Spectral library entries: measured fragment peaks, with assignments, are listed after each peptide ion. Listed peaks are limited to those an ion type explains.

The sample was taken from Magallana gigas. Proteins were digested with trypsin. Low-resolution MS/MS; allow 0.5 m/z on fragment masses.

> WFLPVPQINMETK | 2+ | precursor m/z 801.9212
306.2: 11.5 (a2+)
334.2: 22.9 (b2+)
447.3: 21.3 (b3+)
448.3: 5.6 (b3+ isotope)
481.0: 5.5 (y8++)
530.3: 4.6 (y9++)
579.0: 10.5 (y10++)
615.4: 4.5 (a5+)
622.4: 4.0 (y5+)
635.4: 27.6 (y11++)
643.4: 12.6 (b5+)
644.4: 5.6 (b5+ isotope)
960.5: 43.9 (y8+)
961.5: 18.3 (y8+ isotope)
1156.6: 100.0 (y10+)
1157.6: 54.4 (y10+ isotope)
1269.6: 10.5 (y11+)
1270.7: 7.2 (y11+ isotope)
Confidence in the match: 99%